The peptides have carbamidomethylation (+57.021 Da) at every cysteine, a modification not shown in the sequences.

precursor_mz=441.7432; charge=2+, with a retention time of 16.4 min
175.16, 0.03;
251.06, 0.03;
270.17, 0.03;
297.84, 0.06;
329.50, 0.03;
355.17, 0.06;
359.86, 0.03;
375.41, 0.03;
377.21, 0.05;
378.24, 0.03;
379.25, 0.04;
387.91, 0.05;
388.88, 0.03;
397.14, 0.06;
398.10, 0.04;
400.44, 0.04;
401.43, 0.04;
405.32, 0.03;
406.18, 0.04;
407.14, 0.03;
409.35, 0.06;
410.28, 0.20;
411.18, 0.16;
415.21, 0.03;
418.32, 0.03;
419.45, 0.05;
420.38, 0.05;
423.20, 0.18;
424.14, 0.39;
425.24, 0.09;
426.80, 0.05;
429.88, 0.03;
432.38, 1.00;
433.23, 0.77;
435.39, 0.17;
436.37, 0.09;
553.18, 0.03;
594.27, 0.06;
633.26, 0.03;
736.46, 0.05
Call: unidentified

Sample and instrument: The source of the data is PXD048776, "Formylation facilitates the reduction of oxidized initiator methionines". The sample was taken from Escherichia coli. The study asks how formylation or acetylation of initiator methionines affects their oxidation and their enzymatic reduction by methionine sulfoxide reductases. These two runs appear to be in vitro assays of a formylated MobB N-terminal substrate reduced by MsrA or by MsrB. The sample: method: C18 nanoLC, Orbitrap Fusion Lumos, positive mode, DDA CID. Digested with trypsin. Fragmentation = CID. Fragment m/z values are accurate only to about 0.5.